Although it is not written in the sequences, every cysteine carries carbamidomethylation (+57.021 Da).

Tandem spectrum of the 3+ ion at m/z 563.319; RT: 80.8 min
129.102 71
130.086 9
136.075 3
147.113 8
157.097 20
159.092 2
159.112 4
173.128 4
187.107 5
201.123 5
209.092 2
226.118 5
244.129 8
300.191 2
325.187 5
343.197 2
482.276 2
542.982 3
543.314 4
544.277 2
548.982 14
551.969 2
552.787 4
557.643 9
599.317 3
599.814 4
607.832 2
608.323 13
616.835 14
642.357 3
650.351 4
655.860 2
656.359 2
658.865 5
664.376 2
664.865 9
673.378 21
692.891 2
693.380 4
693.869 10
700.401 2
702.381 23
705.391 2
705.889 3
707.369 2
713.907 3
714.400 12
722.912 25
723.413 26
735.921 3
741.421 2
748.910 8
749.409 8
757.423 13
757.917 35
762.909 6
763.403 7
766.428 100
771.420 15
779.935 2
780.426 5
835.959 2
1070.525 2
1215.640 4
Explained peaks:
y1 147.113
y10^2 616.835
y11^2 673.378
y12^2 722.912
y12^3 482.276
y13^2 766.428
b1 157.097
b2 244.129
b3 343.197
b12^2 714.400
b13^2 771.420
y1-NH3 130.086
y10-NH3 1215.640
y10-NH3^2 608.323
y11-NH3^2 664.865
y13-H2O^2 757.423
y13-NH3^2 757.917
b2-H2O 226.118
b3-H2O 325.187
b12-H2O^2 705.391
b12-NH3^2 705.889
b13-NH3^2 762.909
a1 129.102
p-NH3^3 557.643
internal-SV-CO 159.112
internal-SV 187.107
internal-SVL 300.191
imm. Y 136.075
imm. W 159.092
y12^2 isotope 723.413
b13-NH3^2 isotope 763.403
Best candidate: (carb)-LSVLPVRRGYWGNK 40%
Precursor neutral mass: 1686.935 Da

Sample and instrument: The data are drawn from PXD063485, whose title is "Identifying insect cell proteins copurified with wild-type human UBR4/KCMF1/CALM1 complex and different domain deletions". Organism(s): Trichoplusia ni. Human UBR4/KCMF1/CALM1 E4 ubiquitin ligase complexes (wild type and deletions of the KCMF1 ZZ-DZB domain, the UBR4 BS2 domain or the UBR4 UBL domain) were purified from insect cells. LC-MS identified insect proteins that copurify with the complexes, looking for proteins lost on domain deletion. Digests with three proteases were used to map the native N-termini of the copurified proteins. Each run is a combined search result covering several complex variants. Conditions of this sample: strain: High Five cells; material: purified recombinant human UBR4/KCMF1/CALM1 complex with copurified insect proteins; extract: HisTrap affinity and size-exclusion purification. Proteolytic enzyme: trypsin. Mass spectrometer: Orbitrap Exploris 480. Fragmentation method: HCD.